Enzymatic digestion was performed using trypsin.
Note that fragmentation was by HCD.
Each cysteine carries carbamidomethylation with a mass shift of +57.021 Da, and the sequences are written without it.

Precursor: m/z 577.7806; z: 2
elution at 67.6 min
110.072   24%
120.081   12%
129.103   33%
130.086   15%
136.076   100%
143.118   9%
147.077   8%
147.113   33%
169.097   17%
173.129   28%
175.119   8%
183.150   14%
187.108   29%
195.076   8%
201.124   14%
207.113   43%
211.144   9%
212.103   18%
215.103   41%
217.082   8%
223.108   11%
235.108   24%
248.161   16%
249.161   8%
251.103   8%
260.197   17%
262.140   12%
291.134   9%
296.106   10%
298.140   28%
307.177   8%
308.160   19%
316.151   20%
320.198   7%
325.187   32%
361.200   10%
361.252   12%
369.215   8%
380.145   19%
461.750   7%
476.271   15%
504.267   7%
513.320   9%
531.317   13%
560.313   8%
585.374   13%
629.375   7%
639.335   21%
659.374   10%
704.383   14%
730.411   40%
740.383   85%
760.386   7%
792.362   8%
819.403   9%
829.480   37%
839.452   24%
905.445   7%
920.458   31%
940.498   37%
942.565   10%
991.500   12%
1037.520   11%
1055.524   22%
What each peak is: 136.076 = imm. Y | 207.113 = a2+ | 129.103 = y1-H2O+ | 147.113 = y1+ | 920.458 = y8+ | 235.108 = b2+ | 308.160 = a3+ | 260.197 = y2+ | 130.086 = y1-NH3+ | 704.383 = y6+ | 991.500 = y9+ | 819.403 = y7+ | 504.267 = y4+
Interpretation: YATDSIEDLK
Confidence: high, 99%
Alternatives: none in contention
Modified residues: none | Theoretical neutral mass: 1153.5503 Da | Error: -3.1 ppm | Explained intensity: 30% | Precursor neutral mass: 1153.547 Da | Order not fixed by the main ion series: S5-I6, E7-D8
Probably co-isolated: VDTVTYDLTK (2+, m/z 577.80): 215.103 = b2+ | 248.161 = y2+ | 316.151 = b3+ | 476.271 = y4+ | 639.335 = y5+ | 740.383 = y6+ | 839.452 = y7+ | 940.498 = y8+ | 1055.524 = y9+